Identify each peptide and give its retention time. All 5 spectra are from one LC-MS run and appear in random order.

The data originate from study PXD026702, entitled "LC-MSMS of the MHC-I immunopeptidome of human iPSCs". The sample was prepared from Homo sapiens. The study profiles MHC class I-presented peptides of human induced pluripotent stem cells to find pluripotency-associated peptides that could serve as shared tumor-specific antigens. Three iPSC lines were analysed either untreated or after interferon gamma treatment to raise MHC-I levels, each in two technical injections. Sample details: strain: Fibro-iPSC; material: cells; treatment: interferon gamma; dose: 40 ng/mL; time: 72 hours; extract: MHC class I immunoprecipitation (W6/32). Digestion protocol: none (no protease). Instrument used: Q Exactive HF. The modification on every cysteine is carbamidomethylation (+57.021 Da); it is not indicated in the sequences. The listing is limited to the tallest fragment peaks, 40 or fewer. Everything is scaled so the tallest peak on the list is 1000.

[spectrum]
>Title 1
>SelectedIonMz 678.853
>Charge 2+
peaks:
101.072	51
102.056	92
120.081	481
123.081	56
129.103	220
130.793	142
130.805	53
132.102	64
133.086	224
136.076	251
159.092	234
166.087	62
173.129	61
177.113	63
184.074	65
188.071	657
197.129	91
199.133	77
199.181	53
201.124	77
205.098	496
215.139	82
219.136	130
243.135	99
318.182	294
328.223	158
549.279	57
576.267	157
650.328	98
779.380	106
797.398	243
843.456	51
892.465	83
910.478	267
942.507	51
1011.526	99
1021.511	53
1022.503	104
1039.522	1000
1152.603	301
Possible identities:
1. SPLHNTFLELW (prob. 0.99)
Labelled peaks:
m/z 102.056: imm E
m/z 120.081: imm F
m/z 159.092: imm W
m/z 205.098: y1
m/z 215.139: internal LE-CO
m/z 243.135: internal LE
m/z 318.182: y2
m/z 549.279: b5
m/z 650.328: b6
m/z 779.380: b7-H2O
m/z 797.398: b7
m/z 892.465: b8-H2O
m/z 910.478: b8
m/z 1011.526: a9
m/z 1021.511: b9-H2O
m/z 1022.503: b9-NH3
m/z 1039.522: b9
m/z 1152.603: b10
Recorded at 95.5 min

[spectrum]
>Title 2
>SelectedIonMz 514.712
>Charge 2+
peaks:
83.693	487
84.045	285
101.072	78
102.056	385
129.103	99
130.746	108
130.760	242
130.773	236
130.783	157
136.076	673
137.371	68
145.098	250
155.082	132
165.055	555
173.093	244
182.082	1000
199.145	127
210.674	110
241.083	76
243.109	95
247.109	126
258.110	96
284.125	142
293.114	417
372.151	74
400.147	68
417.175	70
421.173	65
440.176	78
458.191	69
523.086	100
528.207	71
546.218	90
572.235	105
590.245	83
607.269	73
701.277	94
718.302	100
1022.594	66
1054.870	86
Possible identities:
1. ATESSNQEY (prob. 0.99)
Labelled peaks:
m/z 84.045: imm E-H2O
m/z 101.072: imm Q
m/z 102.056: imm E
m/z 136.076: imm Y
m/z 145.098: a2
m/z 155.082: b2-H2O
m/z 173.093: b2
m/z 182.082: y1
m/z 243.109: internal NQ
m/z 258.110: internal QE
m/z 284.125: b3-H2O
m/z 293.114: y2-H2O
m/z 372.151: internal NQE
m/z 417.175: internal SSNQ
m/z 421.173: y3-H2O
m/z 458.191: b5-H2O
m/z 572.235: b6-H2O
m/z 590.245: b6
m/z 701.277: b7-NH3
m/z 718.302: b7
Recorded at 21.6 min

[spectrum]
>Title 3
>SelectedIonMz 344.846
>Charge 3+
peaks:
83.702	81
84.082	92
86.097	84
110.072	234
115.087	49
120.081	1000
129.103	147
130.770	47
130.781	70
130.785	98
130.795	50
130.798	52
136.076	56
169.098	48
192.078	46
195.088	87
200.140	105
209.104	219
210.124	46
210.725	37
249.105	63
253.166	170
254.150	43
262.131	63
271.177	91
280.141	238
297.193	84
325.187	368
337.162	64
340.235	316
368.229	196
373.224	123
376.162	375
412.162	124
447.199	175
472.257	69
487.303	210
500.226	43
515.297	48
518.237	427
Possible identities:
1. AKAPFAAHGY (prob. 0.99)
Labelled peaks:
m/z 84.082: imm K-NH3
m/z 110.072: imm H
m/z 120.081: imm F
m/z 136.076: imm Y
m/z 169.098: internal AP
m/z 195.088: internal HG
m/z 200.140: b2
m/z 209.104: internal AH
m/z 253.166: b3-H2O
m/z 254.150: b3-NH3
m/z 271.177: b3
m/z 280.141: internal AAH
m/z 297.193: internal KAP
m/z 337.162: internal AAHG
m/z 340.235: a4
m/z 368.229: b4
m/z 376.162: y3
m/z 447.199: y4
m/z 487.303: a5
m/z 515.297: b5
m/z 518.237: y5
Recorded at 39.6 min

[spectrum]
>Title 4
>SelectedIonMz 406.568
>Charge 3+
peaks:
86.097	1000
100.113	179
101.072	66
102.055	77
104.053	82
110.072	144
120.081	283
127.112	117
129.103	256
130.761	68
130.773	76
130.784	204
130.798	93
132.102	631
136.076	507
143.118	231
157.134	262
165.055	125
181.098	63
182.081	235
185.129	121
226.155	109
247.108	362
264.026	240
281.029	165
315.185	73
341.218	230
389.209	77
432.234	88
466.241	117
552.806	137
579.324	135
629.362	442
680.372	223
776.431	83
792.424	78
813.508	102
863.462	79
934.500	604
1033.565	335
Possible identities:
1. LAVASFPKKQE (prob. 0.99)
Labelled peaks:
m/z 86.097: imm L/I
m/z 101.072: imm Q
m/z 102.055: imm E
m/z 120.081: imm F
m/z 157.134: a2
m/z 185.129: b2
m/z 226.155: internal PK
m/z 315.185: y5²⁺
m/z 432.234: y7²⁺
m/z 552.806: y10²⁺
m/z 629.362: y5
m/z 776.431: y6
m/z 863.462: y7
m/z 934.500: y8
m/z 1033.565: y9
Recorded at 41.3 min

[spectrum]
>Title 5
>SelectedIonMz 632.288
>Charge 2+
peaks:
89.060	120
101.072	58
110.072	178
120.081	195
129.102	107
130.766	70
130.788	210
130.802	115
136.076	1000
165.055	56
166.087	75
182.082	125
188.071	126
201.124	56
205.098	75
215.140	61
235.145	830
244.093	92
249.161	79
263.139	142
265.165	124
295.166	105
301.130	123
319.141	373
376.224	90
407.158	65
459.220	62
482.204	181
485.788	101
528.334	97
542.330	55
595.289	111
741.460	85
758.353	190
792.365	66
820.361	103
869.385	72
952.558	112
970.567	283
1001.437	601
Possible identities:
1. YVDQYLYHY (prob. 0.99)
Labelled peaks:
m/z 101.072: imm Q
m/z 110.072: imm H
m/z 136.076: imm Y
m/z 182.082: y1
m/z 235.145: a2
m/z 244.093: internal DQ
m/z 263.139: b2
m/z 301.130: y2-H2O
m/z 319.141: y2
m/z 407.158: internal DQY
m/z 482.204: y3
m/z 595.289: y4
m/z 758.353: y5
m/z 869.385: y6-NH3
m/z 1001.437: y7
Recorded at 60.2 min